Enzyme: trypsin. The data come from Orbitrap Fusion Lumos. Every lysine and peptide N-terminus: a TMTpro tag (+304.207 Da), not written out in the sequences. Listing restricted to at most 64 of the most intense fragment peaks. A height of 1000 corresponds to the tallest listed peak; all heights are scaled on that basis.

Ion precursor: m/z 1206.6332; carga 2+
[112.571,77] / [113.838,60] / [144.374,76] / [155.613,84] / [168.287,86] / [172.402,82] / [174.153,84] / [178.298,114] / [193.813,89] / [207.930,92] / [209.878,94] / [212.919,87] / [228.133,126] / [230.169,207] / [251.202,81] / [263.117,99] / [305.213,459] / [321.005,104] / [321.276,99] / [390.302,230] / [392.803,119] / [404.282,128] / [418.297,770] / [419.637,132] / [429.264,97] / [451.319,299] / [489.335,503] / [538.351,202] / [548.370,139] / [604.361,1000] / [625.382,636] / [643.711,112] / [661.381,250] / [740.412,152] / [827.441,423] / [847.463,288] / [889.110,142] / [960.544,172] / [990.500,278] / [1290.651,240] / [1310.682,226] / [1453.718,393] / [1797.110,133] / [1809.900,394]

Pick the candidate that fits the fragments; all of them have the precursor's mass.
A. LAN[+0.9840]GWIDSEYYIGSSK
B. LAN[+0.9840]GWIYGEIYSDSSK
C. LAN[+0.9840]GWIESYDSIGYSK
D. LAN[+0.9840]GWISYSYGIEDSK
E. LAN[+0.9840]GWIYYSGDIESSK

It's B: LAN[+0.9840]GWIYGEIYSDSSK. b and y ions that find a matching peak: 9 for A, 12 for B, 8 for C, 8 for D and 9 for E.

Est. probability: 99%
Fragment ions: 451.32 = y1 | 538.35 = y2 | 625.38 = y3 | 740.41 = y4 | 827.44 = y5 | 990.50 = y6 | 418.30 = b1 | 489.34 = b2 | 604.36 = b3 | 661.38 = b4 | 847.46 = b5 | 960.54 = b6 | 390.30 = a1 | 305.21 = intact tag